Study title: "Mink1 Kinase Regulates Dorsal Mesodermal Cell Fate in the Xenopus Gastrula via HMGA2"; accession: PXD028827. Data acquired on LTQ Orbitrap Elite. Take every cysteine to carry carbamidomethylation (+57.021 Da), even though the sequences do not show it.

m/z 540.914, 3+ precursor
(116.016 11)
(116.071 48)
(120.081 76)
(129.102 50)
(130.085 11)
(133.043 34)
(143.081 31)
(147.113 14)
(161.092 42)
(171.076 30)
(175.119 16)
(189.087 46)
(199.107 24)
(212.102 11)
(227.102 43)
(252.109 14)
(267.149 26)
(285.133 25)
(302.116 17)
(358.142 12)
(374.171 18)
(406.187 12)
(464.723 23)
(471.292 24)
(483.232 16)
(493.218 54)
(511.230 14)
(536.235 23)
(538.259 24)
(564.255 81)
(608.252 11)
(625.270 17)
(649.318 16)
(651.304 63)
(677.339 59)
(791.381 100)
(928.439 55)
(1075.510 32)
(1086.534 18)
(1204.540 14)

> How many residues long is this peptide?
14 residues in total.

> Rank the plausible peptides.
STMPEFHNLASACR [99%]

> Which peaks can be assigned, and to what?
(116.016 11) [unassigned]
(116.071 48) [unassigned]
(120.081 76) [imm F]
(129.102 50) [unassigned]
(130.085 11) [unassigned]
(133.043 34) [imm C(cam)]
(143.081 31) [unassigned]
(147.113 14) [unassigned]
(161.092 42) [a2]
(171.076 30) [b2-H2O]
(175.119 16) [y1]
(189.087 46) [b2]
(199.107 24) [int PE-CO]
(212.102 11) [unassigned]
(227.102 43) [int PE]
(252.109 14) [int HN]
(267.149 26) [unassigned]
(285.133 25) [int FH]
(302.116 17) [b3-H2O]
(358.142 12) [int MPE]
(374.171 18) [int PEF]
(406.187 12) [y3]
(464.723 23) [y8++]
(471.292 24) [unassigned]
(483.232 16) [unassigned]
(493.218 54) [y4]
(511.230 14) [int PEFH]
(536.235 23) [unassigned]
(538.259 24) [y9++]
(564.255 81) [y5]
(608.252 11) [unassigned]
(625.270 17) [int PEFHN]
(649.318 16) [unassigned]
(651.304 63) [y11++]
(677.339 59) [y6]
(791.381 100) [y7]
(928.439 55) [y8]
(1075.510 32) [y9]
(1086.534 18) [unassigned]
(1204.540 14) [y10]

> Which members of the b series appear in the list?
b2.